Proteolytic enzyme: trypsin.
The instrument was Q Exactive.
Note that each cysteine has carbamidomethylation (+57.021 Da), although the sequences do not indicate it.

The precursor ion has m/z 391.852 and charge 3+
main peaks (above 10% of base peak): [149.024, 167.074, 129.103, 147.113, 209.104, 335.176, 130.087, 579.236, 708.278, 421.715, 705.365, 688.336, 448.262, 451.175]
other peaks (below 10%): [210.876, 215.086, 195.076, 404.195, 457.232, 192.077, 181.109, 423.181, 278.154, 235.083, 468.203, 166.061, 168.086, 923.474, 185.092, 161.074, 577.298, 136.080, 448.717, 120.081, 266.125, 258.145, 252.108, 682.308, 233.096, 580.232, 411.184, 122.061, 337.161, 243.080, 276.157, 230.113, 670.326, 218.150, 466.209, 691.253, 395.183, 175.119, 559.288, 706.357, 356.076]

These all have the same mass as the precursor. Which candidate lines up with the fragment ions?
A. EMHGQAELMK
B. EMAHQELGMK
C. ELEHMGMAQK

The answer is B, EMAHQELGMK.

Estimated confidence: 0.99
Fragment ions:
m/z 129.103: y1-H2O
m/z 147.113: y1
m/z 335.176: y3
m/z 130.087: y1-NH3
m/z 579.236: b5-H2O
m/z 708.278: b6-H2O
m/z 421.715: y7^2+
m/z 705.365: y6
m/z 688.336: y6-NH3
m/z 448.262: y4
m/z 451.175: b4-H2O
m/z 457.232: y8^2+
m/z 278.154: y2
m/z 468.203: internal MAHQ
m/z 577.298: y5
m/z 448.717: y8-NH3^2+
m/z 233.096: a2
m/z 411.184: b7-H2O^2+
m/z 337.161: internal AHQ
m/z 243.080: b2-H2O
m/z 466.209: internal AHQE
m/z 559.288: y5-H2O